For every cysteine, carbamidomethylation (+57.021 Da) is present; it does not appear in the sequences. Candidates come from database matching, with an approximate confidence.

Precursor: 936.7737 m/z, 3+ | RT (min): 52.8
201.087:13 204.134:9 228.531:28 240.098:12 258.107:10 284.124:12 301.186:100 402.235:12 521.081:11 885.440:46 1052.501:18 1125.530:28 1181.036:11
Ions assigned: [(204.134, "y2"), (301.186, "y3"), (402.235, "y4"), (885.440, "y16²⁺"), (1125.530, "y20²⁺"), (284.124, "b3-H2O"), (201.087, "int. AE"), (240.098, "int. EQ-H2O"), (258.107, "int. EQ")]
Candidate: ETAEQFAFDPEWDKGAQEVDLTPGK
Confidence in the match: 60%
Next best: none
Measured neutral mass: 2807.299 Da

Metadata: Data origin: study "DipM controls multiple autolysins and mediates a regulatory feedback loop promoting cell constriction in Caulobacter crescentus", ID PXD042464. The sample was obtained from Caulobacter vibrioides. Recorded for this sample: strain: NA1000 derivative; material: cells; extract: anti-FLAG co-immunoprecipitation after formaldehyde crosslinking. Digestion protease: trypsin. Run on Q Exactive Plus, fragmented with HCD.